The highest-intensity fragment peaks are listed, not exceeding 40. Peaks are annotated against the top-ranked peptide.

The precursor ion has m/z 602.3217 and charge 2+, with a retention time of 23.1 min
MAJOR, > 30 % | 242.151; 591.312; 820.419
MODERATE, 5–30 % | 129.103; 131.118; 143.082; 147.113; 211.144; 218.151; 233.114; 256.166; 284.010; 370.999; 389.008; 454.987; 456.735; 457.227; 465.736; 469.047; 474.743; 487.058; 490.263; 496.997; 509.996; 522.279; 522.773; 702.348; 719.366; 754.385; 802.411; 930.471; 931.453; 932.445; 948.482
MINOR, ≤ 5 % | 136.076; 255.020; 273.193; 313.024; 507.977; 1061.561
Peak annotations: {"147.113": "y1 +K", "218.151": "y2 +A", "490.263": "y5 +SNA", "591.312": "y6 +T", "719.366": "y7 +Q", "820.419": "y8 +T", "948.482": "y9 +Q", "474.743": "y9^2", "1061.561": "y10 +L", "143.082": "b2 +AA", "256.166": "b3 +L", "129.103": "y1-H2O", "702.348": "y7-NH3", "802.411": "y8-H2O", "930.471": "y9-H2O", "931.453": "y9-NH3", "465.736": "y9-H2O^2", "522.279": "y10-H2O^2", "522.773": "y10-NH3^2", "242.151": "int LQ"}
Proposed peptide: AALQTQTSNAAK
Confidence: secure
Runners-up: none found
PTMs: none | Precursor error: +2.8 ppm | Matched intensity: 64% | Cleavages seen: 8 of 11 | Order not fixed by the main ion series: S8-A10

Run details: The sample was obtained from Homo sapiens. Fragmentation technique: HCD.